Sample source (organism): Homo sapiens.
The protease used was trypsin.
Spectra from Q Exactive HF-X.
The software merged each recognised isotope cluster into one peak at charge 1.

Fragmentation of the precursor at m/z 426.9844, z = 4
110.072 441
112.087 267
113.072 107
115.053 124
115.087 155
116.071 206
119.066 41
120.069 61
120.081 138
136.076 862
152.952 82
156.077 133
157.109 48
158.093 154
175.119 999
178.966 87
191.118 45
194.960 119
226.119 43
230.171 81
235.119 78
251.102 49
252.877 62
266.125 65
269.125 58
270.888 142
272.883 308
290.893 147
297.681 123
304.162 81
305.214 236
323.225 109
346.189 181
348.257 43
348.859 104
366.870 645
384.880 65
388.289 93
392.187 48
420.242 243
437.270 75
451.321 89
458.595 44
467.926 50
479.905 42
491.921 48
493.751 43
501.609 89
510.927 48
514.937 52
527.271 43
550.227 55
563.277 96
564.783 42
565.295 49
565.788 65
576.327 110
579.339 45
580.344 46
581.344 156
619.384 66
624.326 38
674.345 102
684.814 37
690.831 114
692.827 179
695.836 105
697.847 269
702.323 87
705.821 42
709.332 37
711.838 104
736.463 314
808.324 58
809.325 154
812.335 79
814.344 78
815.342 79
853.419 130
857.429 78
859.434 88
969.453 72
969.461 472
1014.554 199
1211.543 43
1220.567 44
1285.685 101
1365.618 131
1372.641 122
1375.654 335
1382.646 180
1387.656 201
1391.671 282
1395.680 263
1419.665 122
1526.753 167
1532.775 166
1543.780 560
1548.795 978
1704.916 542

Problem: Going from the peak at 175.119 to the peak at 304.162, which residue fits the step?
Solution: Measured gap 129.043 versus residue mass 129.043: a match to glutamate (E).

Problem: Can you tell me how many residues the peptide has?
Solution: A total of 8 residues.

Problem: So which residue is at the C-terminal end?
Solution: It is arginine (R).

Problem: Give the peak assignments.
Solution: {"R-NH3 immonium": 112.087, "Y immonium": 136.076, "y1-H2O": 157.109, "y1-NH3": 158.093, "y1": 175.119, "y2": 304.162, "tag ion": 305.214, "b3++": 346.189, "b1": 420.242, "b6+++": 467.926, "int RDYD": 550.227, "y6++": 565.295, "b3-NH3": 674.345, "y3": 736.463, "b5": 969.461, "y5": 1014.554, "y7": 1285.685, "prec": 1704.916}

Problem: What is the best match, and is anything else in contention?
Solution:
1. (tmtpro)-DRDYDK(tmtpro)ER	99%

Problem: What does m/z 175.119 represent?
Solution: The ion observed at m/z 175.119 is y1. It represents the last residue (R), charge 1+.